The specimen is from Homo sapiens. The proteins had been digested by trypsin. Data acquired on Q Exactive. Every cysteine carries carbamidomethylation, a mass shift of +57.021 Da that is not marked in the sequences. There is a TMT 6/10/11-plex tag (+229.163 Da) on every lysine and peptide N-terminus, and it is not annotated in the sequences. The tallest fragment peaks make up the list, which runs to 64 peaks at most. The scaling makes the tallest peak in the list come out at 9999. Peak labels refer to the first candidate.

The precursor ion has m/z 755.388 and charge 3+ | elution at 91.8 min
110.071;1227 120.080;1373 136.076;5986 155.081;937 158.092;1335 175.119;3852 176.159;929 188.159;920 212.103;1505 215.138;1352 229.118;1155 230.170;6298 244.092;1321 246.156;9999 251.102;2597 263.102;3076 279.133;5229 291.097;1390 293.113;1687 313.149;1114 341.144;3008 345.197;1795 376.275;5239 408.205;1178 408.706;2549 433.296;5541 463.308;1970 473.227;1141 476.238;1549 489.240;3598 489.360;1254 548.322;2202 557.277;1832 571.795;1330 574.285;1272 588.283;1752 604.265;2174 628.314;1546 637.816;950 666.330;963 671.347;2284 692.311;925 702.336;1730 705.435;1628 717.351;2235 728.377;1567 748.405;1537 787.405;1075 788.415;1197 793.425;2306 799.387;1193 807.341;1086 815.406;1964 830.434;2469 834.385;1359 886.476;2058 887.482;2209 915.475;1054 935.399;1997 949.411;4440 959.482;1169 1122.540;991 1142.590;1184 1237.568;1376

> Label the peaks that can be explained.
- tag ion, 230.170
- y1, 376.275
- b5^2, 408.706
- y2, 433.296
- b6^2, 473.227
- y3, 548.322
- b8^2, 588.283
- b9^2, 637.816
- b10^2, 702.336
- y5, 748.405

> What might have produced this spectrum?
1) EERGDEVMVELAEN[+0.9840]GK [99%]

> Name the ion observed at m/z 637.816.
m/z 637.816: b9^2, the first 9 residues (EERGDEVMV), charge 2+.

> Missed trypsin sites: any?
The missed-cleavage count is 1, with no cut after R3.